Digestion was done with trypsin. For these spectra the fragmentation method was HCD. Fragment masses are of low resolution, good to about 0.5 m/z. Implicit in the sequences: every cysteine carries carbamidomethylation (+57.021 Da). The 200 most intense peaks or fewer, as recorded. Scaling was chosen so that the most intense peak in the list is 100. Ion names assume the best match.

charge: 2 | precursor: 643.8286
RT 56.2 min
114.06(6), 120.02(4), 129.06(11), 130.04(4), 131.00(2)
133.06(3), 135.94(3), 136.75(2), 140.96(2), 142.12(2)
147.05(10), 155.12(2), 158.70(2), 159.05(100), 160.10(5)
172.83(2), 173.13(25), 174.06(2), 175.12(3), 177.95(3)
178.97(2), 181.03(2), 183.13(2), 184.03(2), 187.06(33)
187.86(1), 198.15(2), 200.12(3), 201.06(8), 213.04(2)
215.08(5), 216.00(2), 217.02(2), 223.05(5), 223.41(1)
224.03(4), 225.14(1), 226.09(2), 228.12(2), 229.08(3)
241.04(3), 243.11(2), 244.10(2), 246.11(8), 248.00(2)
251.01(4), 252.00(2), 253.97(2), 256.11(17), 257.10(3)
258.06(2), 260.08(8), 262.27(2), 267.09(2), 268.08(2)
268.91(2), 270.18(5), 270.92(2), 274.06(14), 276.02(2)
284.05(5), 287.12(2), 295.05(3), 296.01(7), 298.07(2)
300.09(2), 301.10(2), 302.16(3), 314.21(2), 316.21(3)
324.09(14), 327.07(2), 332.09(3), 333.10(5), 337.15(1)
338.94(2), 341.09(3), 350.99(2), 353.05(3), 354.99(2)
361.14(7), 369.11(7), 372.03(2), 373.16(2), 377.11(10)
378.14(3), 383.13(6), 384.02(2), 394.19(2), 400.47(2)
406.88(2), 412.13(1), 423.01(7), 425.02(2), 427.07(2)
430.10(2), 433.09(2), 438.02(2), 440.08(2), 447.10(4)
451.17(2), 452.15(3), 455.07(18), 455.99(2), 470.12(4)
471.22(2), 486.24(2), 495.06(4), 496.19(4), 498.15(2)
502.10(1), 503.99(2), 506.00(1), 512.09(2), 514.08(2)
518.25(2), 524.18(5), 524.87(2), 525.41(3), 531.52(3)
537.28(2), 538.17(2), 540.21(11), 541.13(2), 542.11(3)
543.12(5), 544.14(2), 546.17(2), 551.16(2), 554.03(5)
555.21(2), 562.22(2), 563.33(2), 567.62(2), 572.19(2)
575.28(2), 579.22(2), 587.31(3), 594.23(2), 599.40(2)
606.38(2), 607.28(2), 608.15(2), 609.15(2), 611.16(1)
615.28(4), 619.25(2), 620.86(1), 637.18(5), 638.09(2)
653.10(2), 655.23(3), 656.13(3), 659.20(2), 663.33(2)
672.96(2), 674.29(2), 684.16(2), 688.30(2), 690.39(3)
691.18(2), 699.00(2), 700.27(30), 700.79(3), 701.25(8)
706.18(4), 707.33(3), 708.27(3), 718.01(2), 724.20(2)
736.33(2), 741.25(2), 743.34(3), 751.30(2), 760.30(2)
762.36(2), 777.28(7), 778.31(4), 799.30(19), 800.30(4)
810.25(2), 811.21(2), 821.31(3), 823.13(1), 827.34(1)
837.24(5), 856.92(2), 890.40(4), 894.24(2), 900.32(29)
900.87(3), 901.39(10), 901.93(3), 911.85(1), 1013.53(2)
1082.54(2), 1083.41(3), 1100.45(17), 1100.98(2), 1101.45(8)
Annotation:
129.06: y1-H2O
135.94: Y immonium
147.05: y1
159.05: a2
187.06: b2
229.08: y2-NH3
256.11: b3-H2O
274.06: b3
369.11: b4-H2O
377.11: y3
378.14: y3 isotope
540.21: y4
541.13: y4 isotope
587.31: b6
700.27: y5
799.30: y6
800.30: y6 isotope
900.32: y7
1082.54: y9-H2O
1083.41: y9-NH3
1100.45: y9
ID: SVSLTVCYMVK (prob. 0.99)
Mods: only the fixed ones
Termini: one end was not made by the enzyme